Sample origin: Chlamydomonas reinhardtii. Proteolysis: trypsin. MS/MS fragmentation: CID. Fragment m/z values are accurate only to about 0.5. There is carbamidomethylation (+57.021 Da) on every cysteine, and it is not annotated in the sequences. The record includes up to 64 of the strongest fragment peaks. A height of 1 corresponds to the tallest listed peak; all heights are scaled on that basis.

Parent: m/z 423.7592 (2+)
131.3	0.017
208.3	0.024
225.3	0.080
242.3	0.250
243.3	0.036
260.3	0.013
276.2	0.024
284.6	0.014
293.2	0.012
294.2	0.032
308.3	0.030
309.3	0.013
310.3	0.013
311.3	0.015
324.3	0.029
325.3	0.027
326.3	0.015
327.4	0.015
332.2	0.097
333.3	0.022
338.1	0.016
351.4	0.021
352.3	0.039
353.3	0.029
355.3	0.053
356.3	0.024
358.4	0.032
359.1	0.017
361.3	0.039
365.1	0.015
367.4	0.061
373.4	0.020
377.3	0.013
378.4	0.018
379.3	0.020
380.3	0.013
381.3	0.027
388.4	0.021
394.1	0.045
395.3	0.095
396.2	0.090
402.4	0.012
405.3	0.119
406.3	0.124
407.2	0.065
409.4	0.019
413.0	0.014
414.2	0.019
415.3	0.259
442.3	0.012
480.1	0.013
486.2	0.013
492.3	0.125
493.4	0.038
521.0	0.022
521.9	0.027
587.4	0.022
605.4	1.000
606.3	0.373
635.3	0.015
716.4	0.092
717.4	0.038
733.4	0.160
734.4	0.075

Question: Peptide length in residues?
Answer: Number of residues: 7.

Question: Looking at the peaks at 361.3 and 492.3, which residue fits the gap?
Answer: Observed difference: 131.0. Matching residue: methionine (M). Residue mass: 131.0.

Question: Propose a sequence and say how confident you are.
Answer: IQLMTLK
Confidence: very high
Next best: nothing close

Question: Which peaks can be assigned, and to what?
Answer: 361.3 (y3), 492.3 (y4), 605.4 (y5), 733.4 (y6), 367.4 (y6(2+)), 355.3 (b3), 716.4 (y6-NH3), 225.3 (b2-NH3), 242.3 (b2 or y2-H2O), 493.4 (y4 13C), 606.3 (y5 13C), 717.4 (y6-NH3 13C), 734.4 (y6 13C)

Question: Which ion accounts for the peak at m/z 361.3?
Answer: At m/z 361.3: y3, corresponding to the last 3 residues (TLK), charge 1+.

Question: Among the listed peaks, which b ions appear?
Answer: b3.